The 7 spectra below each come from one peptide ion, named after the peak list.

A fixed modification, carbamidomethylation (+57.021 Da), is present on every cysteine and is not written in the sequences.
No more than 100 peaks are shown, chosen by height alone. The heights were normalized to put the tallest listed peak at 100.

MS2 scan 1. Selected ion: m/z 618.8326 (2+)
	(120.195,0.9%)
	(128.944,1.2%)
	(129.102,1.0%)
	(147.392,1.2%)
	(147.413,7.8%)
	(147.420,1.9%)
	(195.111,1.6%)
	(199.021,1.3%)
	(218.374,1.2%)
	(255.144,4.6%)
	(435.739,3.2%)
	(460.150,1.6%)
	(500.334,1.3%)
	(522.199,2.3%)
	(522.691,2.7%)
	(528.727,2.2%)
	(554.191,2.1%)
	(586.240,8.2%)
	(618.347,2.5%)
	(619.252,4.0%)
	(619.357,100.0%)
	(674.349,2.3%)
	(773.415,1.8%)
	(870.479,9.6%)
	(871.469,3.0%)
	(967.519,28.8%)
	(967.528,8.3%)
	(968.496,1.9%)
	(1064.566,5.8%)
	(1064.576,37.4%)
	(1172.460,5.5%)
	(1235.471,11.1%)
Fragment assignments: y(7) = 674.349 | y(8) = 773.415 | y(9) = 870.479 | y(9)²⁺ = 435.739 | y(10) = 967.519 | y(11) = 1064.576 | y(1)-H2O = 129.102 | int(PP) = 195.111
Best hit: ATPPPVASPSANK
P(correct): 90%
Share of listed intensity explained: 32%
Residues whose order the peaks leave open: A1-T2, A7-K13

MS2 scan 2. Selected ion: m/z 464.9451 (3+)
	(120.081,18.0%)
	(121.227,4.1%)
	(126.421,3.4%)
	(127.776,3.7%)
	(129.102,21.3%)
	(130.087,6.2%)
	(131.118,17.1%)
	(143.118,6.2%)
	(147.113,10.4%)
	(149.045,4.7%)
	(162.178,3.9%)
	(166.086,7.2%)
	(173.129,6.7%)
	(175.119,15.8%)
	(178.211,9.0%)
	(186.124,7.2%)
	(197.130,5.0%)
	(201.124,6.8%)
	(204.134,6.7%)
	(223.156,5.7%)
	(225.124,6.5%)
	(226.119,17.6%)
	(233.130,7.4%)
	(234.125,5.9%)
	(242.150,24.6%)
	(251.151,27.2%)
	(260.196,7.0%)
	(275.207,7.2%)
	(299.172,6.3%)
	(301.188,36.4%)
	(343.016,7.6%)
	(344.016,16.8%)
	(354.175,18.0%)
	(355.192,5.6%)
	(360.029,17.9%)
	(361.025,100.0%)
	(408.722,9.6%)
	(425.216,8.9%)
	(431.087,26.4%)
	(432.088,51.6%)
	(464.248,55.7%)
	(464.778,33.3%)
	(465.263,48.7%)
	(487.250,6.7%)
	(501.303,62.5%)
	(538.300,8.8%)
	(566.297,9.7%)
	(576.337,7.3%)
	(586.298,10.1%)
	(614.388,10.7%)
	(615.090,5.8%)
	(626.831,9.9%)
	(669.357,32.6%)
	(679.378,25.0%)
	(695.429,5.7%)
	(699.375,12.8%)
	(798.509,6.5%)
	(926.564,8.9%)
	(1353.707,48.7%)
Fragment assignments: y(1) = 147.113 | y(2) = 275.207 | y(4) = 501.303 | y(4)²⁺ = 251.151 | y(5) = 614.388 | y(7) = 798.509 | y(8) = 926.564 | y(10)²⁺ = 576.337 | b(2) = 242.150 | y(1)-H2O = 129.102 | y(1)-NH3 = 130.087 | b(2)-NH3 = 225.124 | int(QPQ) = 354.175 | int(PQQA) = 425.216 | int(PQQAI) = 538.300
Best hit: LQPQQAIIPEKK
P(correct): 99%
Share of listed intensity explained: 24%
Residues whose order the peaks leave open: L1-Q2, P3-Q4, A6-I7, P9-E10

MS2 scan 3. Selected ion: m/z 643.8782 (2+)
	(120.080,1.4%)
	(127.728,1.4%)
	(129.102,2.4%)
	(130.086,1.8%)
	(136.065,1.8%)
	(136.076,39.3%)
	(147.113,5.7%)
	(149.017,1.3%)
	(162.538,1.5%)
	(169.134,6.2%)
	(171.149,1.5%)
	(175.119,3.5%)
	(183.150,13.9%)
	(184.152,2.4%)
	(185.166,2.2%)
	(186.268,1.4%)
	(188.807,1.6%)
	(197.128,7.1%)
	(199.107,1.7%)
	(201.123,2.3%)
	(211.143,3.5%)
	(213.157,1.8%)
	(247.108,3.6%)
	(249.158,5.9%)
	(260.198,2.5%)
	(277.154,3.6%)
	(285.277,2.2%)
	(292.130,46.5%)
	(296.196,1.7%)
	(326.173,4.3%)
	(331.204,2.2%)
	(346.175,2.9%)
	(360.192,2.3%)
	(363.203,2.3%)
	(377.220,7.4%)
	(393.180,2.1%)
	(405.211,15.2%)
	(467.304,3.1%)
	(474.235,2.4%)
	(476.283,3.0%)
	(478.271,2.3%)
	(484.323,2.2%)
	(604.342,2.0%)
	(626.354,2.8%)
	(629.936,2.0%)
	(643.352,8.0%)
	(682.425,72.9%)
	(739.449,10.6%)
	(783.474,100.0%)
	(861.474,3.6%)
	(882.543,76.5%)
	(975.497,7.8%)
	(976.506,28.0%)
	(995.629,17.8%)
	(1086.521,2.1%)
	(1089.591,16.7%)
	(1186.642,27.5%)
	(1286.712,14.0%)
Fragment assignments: y(1) = 175.119 | y(4) = 484.323 | y(6) = 682.425 | y(7) = 783.474 | y(8) = 882.543 | y(9) = 995.629 | b(3) = 292.130 | b(4) = 405.211 | y(4)-NH3 = 467.304 | a(4) = 377.220 | int(PL-CO) = 183.150 | int(TP) = 199.107 | int(VT) = 201.123 | int(PL) = 211.143 | int(YL-CO) = 249.158 | int(YL) = 277.154 | imm. Y = 136.076 | int(PL-CO) iso1 = 184.152
Best hit: GAYLVTPTPLVR
P(correct): 99%
Share of listed intensity explained: 68%
Residues whose order the peaks leave open: G1-Y3, P7-T8, P9-V11

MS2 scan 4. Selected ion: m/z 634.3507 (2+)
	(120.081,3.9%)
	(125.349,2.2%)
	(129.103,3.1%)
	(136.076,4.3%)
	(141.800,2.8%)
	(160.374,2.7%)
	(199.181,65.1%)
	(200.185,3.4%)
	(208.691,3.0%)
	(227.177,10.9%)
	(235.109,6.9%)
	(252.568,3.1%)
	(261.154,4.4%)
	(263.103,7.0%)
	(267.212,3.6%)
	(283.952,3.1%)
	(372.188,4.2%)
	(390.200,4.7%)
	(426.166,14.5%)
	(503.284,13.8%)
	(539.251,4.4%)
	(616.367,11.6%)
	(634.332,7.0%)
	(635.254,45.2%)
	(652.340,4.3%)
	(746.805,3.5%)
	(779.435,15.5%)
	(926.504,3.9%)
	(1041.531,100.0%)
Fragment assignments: y(5) = 652.340 | y(8) = 1041.531 | b(2) = 227.177 | b(4) = 503.284 | b(5) = 616.367 | y(1)-H2O = 129.103 | a(2) = 199.181 | imm. F = 120.081 | a(2) iso1 = 200.185
Best hit: ILEFLTEQFK
P(correct): 85%
Share of listed intensity explained: 60%
Residues whose order the peaks leave open: E3-F4, T6-K10

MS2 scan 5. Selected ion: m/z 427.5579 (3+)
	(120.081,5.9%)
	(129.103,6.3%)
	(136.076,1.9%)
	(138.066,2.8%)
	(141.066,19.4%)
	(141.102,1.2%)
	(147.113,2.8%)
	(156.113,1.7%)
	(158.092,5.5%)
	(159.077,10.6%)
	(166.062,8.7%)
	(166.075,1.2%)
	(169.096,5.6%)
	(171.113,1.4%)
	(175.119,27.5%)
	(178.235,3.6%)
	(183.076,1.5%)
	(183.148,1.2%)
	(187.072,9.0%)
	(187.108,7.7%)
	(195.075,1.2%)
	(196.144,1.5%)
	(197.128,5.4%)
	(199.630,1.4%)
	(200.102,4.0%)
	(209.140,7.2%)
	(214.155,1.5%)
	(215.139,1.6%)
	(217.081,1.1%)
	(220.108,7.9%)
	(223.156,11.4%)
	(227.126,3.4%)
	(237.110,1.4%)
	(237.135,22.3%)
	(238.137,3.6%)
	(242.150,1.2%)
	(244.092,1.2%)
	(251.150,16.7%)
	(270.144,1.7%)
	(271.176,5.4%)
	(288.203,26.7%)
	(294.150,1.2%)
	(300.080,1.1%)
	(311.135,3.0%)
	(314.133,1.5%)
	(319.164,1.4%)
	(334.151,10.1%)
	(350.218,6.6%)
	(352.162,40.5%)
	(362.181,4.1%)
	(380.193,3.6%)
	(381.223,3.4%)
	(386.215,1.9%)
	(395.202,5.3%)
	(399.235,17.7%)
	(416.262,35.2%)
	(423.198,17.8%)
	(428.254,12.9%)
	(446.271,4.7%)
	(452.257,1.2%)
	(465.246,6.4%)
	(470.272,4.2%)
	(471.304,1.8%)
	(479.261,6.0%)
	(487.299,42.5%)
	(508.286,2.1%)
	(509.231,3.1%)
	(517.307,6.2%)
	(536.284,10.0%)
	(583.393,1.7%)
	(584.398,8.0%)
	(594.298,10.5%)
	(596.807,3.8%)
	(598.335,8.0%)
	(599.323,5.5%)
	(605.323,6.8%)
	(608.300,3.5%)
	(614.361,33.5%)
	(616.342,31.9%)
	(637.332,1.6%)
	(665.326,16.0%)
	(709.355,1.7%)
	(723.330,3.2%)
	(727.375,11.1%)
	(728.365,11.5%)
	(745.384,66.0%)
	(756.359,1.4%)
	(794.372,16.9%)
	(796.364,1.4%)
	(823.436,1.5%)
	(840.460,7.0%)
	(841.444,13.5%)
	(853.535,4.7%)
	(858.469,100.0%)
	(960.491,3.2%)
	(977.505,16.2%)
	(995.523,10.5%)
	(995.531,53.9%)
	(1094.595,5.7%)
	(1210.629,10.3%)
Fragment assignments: y(1) = 175.119 | y(2) = 288.203 | y(3) = 416.262 | y(4) = 487.299 | y(5) = 616.342 | y(6) = 745.384 | y(7) = 858.469 | y(8) = 995.531 | y(9) = 1094.595 | b(2) = 187.072 | b(4) = 423.198 | b(5) = 536.284 | b(6) = 665.326 | b(7) = 794.372 | y(1)-NH3 = 158.092 | y(2)-NH3 = 271.176 | y(3)-NH3 = 399.235 | y(4)-NH3 = 470.272 | y(5)-H2O = 598.335 | y(6)-H2O = 727.375 | y(6)-NH3 = 728.365 | y(7)-H2O = 840.460 | y(7)-NH3 = 841.444 | y(10)-NH3²⁺ = 596.807 | a(2) = 159.077 | a(4) = 395.202 | a(5) = 508.286 | a(6) = 637.332 | int(AQ) = 200.102 | int(VH-CO) = 209.140 | int(QI-CO) = 214.155 | int(HL-CO) = 223.156 | int(VH) = 237.135 | int(QI) = 242.150 | int(HL) = 251.150 | int(VHL) = 350.218 | int(DVH) = 352.162 | int(HLE-H2O) = 362.181 | int(HLE) = 380.193 | int(DVHL) = 465.246 | int(VHLE) = 479.261 | int(VH) iso1 = 238.137
Best hit: ADVHLEEAQIR
P(correct): 99%
Share of listed intensity explained: 72%
Residues whose order the peaks leave open: A1-D2

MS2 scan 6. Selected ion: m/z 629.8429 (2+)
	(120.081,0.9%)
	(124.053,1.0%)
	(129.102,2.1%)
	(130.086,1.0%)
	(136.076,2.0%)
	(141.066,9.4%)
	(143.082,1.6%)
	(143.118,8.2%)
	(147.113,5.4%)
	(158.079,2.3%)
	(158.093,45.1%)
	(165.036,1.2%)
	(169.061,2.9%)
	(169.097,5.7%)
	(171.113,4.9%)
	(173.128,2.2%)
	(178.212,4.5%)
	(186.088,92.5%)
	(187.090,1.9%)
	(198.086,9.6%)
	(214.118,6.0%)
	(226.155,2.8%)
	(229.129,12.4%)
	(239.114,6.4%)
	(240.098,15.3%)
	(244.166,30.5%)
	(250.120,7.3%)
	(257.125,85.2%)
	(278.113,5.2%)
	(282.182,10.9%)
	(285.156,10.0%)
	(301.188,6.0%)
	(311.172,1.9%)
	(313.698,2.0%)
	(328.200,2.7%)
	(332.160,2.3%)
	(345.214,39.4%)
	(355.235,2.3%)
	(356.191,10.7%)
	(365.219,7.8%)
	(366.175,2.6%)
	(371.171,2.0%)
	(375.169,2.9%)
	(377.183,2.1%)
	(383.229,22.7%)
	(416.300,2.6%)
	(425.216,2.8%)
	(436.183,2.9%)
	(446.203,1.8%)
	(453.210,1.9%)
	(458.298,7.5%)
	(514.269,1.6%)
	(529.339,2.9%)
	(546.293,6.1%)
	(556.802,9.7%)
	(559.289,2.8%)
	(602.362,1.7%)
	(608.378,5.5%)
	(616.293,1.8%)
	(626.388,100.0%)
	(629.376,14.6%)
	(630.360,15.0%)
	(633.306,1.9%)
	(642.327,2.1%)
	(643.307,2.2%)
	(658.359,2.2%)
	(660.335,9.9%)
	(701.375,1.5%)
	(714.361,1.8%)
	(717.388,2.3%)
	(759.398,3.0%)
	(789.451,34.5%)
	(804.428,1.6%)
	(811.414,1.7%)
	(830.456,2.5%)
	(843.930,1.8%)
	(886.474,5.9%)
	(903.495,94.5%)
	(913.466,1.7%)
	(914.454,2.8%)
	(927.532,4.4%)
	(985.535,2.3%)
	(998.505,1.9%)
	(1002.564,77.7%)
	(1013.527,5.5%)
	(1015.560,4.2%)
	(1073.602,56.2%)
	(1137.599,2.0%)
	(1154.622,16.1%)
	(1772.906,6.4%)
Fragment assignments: y(1) = 147.113 | y(2) = 244.166 | y(3) = 345.214 | y(4) = 458.298 | y(5) = 529.339 | y(6) = 626.388 | y(6)²⁺ = 313.698 | y(7) = 789.451 | y(8) = 903.495 | y(9) = 1002.564 | y(10) = 1073.602 | b(2) = 186.088 | b(3) = 257.125 | b(4) = 356.191 | b(6) = 633.306 | y(1)-H2O = 129.102 | y(1)-NH3 = 130.086 | y(2)-H2O = 226.155 | y(6)-H2O = 608.378 | y(8)-NH3 = 886.474 | y(9)-NH3 = 985.535 | b(2)-NH3 = 169.061 | b(3)-H2O = 239.114 | b(3)-NH3 = 240.098 | b(5)-NH3 = 453.210 | a(2) = 158.093 | a(3) = 229.129 | a(4) = 328.200 | int(AA) = 143.082 | int(AV-CO) = 143.118 | int(PA) = 169.097 | int(AV) = 171.113 | int(VN) = 214.118 | int(NY-CO) = 250.120 | int(NY) = 278.113 | int(PAI) = 282.182 | int(AVN) = 285.156 | int(YPA) = 332.160 | int(NYP) = 375.169 | int(VNY) = 377.183 | int(PAIT) = 383.229 | int(NYPA) = 446.203 | imm. Y = 136.076 | b(2) iso1 = 187.090
Best hit: NAAVNYPAITPK
P(correct): 99%
Share of listed intensity explained: 81%
Residues whose order the peaks leave open: N1-A2

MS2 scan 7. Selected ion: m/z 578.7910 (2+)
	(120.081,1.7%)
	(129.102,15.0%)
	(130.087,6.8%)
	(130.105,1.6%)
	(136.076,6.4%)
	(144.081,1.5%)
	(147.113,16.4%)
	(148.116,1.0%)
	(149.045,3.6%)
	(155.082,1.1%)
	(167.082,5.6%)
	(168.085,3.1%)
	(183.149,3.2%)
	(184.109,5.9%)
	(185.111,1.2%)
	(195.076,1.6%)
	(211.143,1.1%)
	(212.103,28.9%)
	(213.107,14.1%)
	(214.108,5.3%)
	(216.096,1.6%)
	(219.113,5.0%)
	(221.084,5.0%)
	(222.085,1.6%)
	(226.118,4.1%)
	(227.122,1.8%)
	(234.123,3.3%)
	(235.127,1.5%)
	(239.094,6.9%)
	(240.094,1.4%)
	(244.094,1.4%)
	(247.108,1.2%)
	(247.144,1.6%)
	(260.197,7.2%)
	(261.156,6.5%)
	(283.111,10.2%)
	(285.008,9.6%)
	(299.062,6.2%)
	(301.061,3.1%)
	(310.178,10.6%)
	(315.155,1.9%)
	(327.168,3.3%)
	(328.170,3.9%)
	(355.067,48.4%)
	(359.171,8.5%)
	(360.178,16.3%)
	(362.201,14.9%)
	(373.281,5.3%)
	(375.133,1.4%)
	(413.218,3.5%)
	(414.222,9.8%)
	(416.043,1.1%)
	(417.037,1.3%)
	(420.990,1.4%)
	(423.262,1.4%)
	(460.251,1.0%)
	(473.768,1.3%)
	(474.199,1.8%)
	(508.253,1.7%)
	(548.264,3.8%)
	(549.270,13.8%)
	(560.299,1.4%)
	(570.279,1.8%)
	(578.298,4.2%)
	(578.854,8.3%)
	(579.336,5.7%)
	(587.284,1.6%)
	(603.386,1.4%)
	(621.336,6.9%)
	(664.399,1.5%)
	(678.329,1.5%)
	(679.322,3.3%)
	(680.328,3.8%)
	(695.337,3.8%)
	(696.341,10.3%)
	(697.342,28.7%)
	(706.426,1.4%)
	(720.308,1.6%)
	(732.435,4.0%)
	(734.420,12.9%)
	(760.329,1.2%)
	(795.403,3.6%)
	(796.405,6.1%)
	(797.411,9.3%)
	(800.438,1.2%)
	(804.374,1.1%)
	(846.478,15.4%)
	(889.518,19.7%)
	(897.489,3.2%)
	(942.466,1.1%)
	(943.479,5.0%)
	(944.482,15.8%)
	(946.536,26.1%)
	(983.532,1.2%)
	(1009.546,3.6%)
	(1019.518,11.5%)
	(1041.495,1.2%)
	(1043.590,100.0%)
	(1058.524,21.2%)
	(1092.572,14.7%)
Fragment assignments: y(1) = 147.113 | y(2) = 260.197 | y(3) = 373.281 | y(5) = 603.386 | y(6) = 732.435 | y(7) = 846.478 | y(8) = 1009.546 | y(1)-H2O = 129.102 | y(1)-NH3 = 130.087 | b(2)-CH4SO = 247.108 | b(6)-CH4SO = 720.308 | a(2) = 283.111 | precursor-NH3²⁺ = 570.279 | imm. Y = 136.076 | y(1)-H2O iso1 = 130.105 | y(1) iso1 = 148.116
Best hit: M[Oxidation]YNEMVLLK
P(correct): 90%
Share of listed intensity explained: 14%
Residues whose order the peaks leave open: M5-V6

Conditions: Species in the dataset: Spodoptera frugiperda and Trichoplusia ni. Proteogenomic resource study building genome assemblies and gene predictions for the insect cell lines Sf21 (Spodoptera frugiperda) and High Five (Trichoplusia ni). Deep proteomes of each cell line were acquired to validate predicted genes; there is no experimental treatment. Cleaved with trypsin. Charge deconvolution was applied to those fragments whose charge was readable.